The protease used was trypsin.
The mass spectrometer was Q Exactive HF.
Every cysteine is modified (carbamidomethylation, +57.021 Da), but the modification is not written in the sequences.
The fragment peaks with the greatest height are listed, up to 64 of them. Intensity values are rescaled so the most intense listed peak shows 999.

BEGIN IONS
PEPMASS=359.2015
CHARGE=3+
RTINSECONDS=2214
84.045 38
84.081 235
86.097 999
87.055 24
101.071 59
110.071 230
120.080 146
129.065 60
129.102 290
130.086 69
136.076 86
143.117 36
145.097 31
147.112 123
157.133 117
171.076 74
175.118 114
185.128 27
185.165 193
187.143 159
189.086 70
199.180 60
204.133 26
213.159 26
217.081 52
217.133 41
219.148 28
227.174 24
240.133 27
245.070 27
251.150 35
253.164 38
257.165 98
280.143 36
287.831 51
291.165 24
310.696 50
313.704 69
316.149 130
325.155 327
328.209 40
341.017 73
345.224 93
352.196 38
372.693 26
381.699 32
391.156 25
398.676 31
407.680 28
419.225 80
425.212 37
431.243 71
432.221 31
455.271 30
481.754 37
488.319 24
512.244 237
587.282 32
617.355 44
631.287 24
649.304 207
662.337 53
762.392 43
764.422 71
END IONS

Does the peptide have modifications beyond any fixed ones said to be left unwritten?
Modifications to report: none.

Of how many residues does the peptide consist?
The peptide is 9 residues long.

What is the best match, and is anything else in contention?
LVTLHSSYR [almost certain]

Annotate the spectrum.
y1 = 175.12, y3 = 425.21, y4 = 512.24, y5 = 649.30, y5++ = 325.16, y6 = 762.39, y6++ = 381.70, y7++ = 432.22, y8++ = 481.75, b2 = 213.16, y5-H2O = 631.29, y5-H2O++ = 316.15, y6-H2O++ = 372.69, a2 = 185.17, int. LH = 251.15, int. TLH = 352.20, imm(L/I) = 86.10, imm(H) = 110.07, imm(Y) = 136.08

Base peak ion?
m/z 86.097 is imm(L/I): the immonium ion of leucine or isoleucine.

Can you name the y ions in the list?
y1, y3, y4, y5, y6, y7 and y8.